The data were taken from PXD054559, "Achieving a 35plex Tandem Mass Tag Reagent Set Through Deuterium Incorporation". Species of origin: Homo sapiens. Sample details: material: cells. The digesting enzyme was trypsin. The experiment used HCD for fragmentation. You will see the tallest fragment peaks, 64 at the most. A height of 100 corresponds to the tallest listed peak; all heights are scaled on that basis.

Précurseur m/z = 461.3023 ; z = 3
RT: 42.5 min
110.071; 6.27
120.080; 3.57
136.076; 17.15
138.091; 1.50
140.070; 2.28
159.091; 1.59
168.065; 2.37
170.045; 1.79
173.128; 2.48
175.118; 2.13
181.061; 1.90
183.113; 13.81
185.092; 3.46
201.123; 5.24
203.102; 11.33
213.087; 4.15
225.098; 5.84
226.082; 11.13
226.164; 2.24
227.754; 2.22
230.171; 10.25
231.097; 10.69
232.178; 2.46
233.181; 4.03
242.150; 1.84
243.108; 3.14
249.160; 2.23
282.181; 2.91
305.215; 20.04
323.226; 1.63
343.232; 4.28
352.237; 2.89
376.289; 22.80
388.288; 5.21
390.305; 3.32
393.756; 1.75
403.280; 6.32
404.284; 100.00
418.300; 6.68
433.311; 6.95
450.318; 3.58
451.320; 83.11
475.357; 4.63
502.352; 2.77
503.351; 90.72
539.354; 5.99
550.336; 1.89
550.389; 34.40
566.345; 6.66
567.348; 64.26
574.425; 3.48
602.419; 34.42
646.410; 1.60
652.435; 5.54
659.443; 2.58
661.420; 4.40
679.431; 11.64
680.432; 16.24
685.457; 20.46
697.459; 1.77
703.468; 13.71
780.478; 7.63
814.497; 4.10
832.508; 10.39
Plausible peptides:
#1 [TMTpro]-VVVTEVK[TMTpro]: very strong
PTMs: a TMTpro tag on the N-terminus and a TMTpro tag on K7 | Theoretical neutral mass: 1380.8837 Da | Mass error: +1.0 ppm | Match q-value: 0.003 | Protein's organism: Homo sapiens | Observed mass: 1380.885 Da | Residues the ladder does not order: none
Assigned peaks:
* 404.284 = b1
* 503.351 = b2
* 451.320 = y1
* 602.419 = b3
* 550.389 = y2
* 376.289 = a1
* 685.457 = b4-H2O
* 305.215 = whole tag
* 183.113 = int VT-H2O
* 703.468 = b4
* 679.431 = y3
* 203.102 = int TE-CO
* 231.097 = int TE
* 832.508 = b5
* 780.478 = y4
* 433.311 = y1-H2O
* 201.123 = int VT
* 475.357 = a2
* 661.420 = y3-H2O
* 213.087 = int TE-H2O
* 814.497 = b5-H2O
* 574.425 = a3
* 173.128 = int VT-CO
* 226.164 = y1(2+)